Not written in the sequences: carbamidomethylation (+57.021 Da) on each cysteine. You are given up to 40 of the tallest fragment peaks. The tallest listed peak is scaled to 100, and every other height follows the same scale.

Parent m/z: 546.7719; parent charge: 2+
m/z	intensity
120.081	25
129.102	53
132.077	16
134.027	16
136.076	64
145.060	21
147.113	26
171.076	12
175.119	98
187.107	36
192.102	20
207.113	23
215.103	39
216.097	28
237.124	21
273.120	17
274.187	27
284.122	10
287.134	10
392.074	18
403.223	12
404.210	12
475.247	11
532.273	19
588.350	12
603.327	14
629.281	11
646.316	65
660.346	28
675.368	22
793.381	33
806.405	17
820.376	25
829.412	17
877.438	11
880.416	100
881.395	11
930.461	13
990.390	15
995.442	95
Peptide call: SGAAMSLAGAEK - 99%
Mods: none
Elemental formula: C44H77N13O17S
Calculated mass: 1091.5281 Da
Precursor mass error: +1.0 ppm
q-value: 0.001
From protein: Amino acid transporter heavy chain SLC3A2 (SLC3A2, P08195)
Protein positions: 129-140
Organism: Homo sapiens
Neutral mass: 1091.529 Da
Stretches of unproven order: S1-G2, S6-L7, G9-E11
Interpreted peaks: 129.102 -> y1-H2O | 145.060 -> b2 | 147.113 -> y1 | 216.097 -> b3 | 287.134 -> b4 | 404.210 -> y4 | 475.247 -> y5 | 675.368 -> y7 | 806.405 -> y8 | 877.438 -> y9 | 930.461 -> y10-H2O

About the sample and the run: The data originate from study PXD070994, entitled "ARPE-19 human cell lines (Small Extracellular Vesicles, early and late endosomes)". The sample under study is from Homo sapiens. The sample: strain: ARPE-19; material: late endosomes; genotype: wild type. Proteins were cut into peptides with trypsin. Source instrument: Q Exactive HF.